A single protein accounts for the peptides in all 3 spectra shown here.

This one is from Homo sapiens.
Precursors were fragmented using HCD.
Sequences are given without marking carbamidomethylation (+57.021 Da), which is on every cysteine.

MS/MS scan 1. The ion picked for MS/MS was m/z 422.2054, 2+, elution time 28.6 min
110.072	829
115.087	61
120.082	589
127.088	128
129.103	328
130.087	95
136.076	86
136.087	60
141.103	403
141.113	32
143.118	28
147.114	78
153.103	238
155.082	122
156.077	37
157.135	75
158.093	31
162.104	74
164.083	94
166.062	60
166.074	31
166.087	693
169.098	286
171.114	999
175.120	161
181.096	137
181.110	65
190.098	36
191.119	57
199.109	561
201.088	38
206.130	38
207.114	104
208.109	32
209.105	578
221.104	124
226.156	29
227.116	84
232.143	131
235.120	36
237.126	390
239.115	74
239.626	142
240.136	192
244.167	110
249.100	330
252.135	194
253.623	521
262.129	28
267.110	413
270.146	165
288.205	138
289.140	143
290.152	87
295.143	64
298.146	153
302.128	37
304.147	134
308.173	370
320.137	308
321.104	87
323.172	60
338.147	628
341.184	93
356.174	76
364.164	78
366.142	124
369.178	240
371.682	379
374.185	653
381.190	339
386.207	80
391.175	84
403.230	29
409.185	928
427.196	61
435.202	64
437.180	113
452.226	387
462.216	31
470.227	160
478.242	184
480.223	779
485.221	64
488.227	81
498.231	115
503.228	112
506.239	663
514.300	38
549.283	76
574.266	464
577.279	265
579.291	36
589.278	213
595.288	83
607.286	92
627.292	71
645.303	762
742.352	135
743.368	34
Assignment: TPAAEHAF
Probability: 0.99
Other possibilities: n/a
Fragment matches: 166.087 y1 +F; 237.126 y2 +A; 374.185 y3 +H; 503.228 y4 +E; 574.266 y5 +A; 645.303 y6 +A; 742.352 y7 +P; 371.682 y7++; 199.109 b2 +TP; 270.146 b3 +A; 341.184 b4 +A; 470.227 b5 +E; 607.286 b6 +H; 304.147 b6++; 356.174 y3-H2O; 485.221 y4-H2O; 627.292 y6-H2O; 181.096 b2-H2O; 252.135 b3-H2O; 323.172 b4-H2O; 589.278 b6-H2O; 295.143 b6-H2O++; 171.114 a2; 579.291 a6; 240.136 int. PAA; 320.137 int. AEH-H2O; 338.147 int. AEH; 369.178 int. PAAE; 409.185 int. AAEH; 506.239 int. PAAEH; 577.279 int. PAAEHA; 110.072 immonium H; 120.082 immonium F

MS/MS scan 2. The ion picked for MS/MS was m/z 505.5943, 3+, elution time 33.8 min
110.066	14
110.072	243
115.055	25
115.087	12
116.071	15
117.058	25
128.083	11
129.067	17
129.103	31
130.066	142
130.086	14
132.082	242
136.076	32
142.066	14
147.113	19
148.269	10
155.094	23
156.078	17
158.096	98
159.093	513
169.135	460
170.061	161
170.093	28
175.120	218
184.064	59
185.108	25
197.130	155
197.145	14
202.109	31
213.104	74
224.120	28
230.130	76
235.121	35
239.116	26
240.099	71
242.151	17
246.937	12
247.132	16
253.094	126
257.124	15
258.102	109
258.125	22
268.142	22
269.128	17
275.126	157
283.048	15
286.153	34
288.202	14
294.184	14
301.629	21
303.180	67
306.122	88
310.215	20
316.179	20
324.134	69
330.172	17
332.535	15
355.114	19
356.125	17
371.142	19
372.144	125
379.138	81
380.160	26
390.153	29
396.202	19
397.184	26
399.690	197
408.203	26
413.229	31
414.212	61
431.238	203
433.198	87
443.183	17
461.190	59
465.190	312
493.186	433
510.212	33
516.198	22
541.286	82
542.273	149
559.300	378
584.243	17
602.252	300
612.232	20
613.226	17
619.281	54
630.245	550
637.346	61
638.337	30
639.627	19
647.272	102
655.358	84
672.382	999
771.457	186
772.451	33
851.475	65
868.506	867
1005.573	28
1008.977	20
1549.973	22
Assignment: WADHHPVLQQQR
Probability: 0.99
Other possibilities: n/a
Fragment matches: 175.120 y1 +R; 303.180 y2 +Q; 431.238 y3 +Q; 559.300 y4 +Q; 672.382 y5 +L; 771.457 y6 +V; 868.506 y7 +P; 1005.573 y8 +H; 258.125 b2 +WA; 510.212 b4 +DH; 647.272 b5 +H; 286.153 y2-NH3; 413.229 y3-H2O; 414.212 y3-NH3; 541.286 y4-H2O; 542.273 y4-NH3; 655.358 y5-NH3; 851.475 y7-NH3; 230.130 a2; 619.281 a5; 169.135 int. PV-CO; 197.130 int. PV; 235.121 int. HP; 242.151 int. LQ; 247.132 int. HH-CO; 253.094 int. DH; 257.124 int. QQ; 275.126 int. HH; 310.215 int. PVL; 324.134 int. ADH; 390.153 int. DHH; 461.190 int. ADHH; 110.072 immonium H; 159.093 immonium W

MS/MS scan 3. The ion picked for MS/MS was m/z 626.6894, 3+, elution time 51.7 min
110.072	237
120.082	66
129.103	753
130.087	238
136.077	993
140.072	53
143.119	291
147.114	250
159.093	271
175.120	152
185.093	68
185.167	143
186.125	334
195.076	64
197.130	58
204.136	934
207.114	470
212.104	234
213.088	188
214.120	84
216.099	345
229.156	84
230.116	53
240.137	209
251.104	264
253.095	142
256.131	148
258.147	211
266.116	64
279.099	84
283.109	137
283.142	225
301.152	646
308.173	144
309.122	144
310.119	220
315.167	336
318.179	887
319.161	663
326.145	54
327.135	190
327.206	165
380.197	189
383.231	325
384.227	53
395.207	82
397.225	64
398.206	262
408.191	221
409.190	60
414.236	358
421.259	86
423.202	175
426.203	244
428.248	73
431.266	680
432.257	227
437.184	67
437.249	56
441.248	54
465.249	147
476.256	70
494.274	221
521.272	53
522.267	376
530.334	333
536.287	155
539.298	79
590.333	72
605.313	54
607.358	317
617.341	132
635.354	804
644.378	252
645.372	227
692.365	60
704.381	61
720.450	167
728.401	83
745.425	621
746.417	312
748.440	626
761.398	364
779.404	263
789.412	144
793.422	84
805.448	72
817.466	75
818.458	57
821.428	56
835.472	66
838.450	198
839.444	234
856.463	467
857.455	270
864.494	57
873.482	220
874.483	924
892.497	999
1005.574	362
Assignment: LVDHGILSGIQTNVINGK
Probability: 0.99
Other possibilities: n/a
Fragment matches: 147.114 y1 +K; 204.136 y2 +G; 318.179 y3 +N; 431.266 y4 +I; 530.334 y5 +V; 644.378 y6 +N; 745.425 y7 +T; 873.482 y8 +Q; 437.249 y8++; 465.249 b4; 522.267 b5 +G; 635.354 b6 +I; 748.440 b7 +L; 835.472 b8 +S; 892.497 b9 +G; 1005.574 b10 +I; 129.103 y1-H2O; 130.087 y1-NH3; 186.125 y2-H2O; 301.152 y3-NH3; 414.236 y4-NH3; 728.401 y7-NH3; 856.463 y8-NH3; 617.341 b6-H2O; 817.466 b8-H2O; 874.483 b9-H2O; 185.167 a2; 494.274 a5; 607.358 a6; 720.450 a7; 864.494 a9; 212.104 int. QT-H2O; 214.120 int. NV; 216.099 int. TN; 230.116 int. QT; 240.137 int. LSG-H2O; 253.095 int. DH; 258.147 int. LSG; 308.173 int. HGI; 310.119 int. DHG; 315.167 int. TNV; 327.206 int. NVI; 384.227 int. VING; 421.259 int. HGIL; 423.202 int. DHGI; 441.248 int. NVIN; 110.072 immonium H

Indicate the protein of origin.
Polyunsaturated fatty acid lipoxygenase ALOX15B (ALOX15B, O15296).

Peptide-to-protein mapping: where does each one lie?
WADHHPVLQQQR (127-138), TPAAEHAF (222-229), LVDHGILSGIQTNVINGK (289-306).

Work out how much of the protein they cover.
Coverage = 38/676 residues = 6%.